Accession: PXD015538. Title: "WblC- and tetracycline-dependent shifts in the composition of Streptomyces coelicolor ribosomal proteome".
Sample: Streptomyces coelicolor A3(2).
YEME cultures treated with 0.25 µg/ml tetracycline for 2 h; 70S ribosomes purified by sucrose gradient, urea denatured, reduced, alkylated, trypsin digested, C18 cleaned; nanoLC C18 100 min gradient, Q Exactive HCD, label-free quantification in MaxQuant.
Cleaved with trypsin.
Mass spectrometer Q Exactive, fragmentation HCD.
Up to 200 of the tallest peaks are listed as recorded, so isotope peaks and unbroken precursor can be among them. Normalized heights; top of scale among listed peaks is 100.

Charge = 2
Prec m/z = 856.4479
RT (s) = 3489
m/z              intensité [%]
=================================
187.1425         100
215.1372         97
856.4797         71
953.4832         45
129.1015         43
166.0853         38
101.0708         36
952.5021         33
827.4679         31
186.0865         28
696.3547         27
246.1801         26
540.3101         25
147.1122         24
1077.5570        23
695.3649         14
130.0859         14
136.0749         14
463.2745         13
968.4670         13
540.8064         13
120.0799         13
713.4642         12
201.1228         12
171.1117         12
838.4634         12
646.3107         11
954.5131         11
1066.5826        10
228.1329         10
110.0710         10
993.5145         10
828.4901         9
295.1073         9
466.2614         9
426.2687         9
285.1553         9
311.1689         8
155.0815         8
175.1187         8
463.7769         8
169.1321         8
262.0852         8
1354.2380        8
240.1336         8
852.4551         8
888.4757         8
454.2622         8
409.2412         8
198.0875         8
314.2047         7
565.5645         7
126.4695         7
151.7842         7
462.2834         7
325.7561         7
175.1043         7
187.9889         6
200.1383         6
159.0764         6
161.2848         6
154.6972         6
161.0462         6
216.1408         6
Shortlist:
- TLVANM(ox)ITGVTQ(deam)GYVK 75%
- TLVAN(deam)M(ox)ITGVTQGYVK 10%
Organism: Streptomyces coelicolor
Peak identities (best match): y1 at 147.1122; y2 at 246.1801; y3 at 409.2412; y4 at 466.2614; y6 at 696.3547; y8 at 852.4551; y9 at 953.4832; y10 at 1066.5826; b2 at 215.1372; b3 at 314.2047; b6 at 646.3107; y1-H2O at 129.1015; y1-NH3 at 130.0859; a2 at 187.1425; int(TG) at 159.0764; int(VA) at 171.1117; int(AN) at 186.0865; int(VT) at 201.1228; int(NM(ox)) at 262.0852; int(VAN) at 285.1553; imm. Y at 136.0749; b2 13C at 216.1408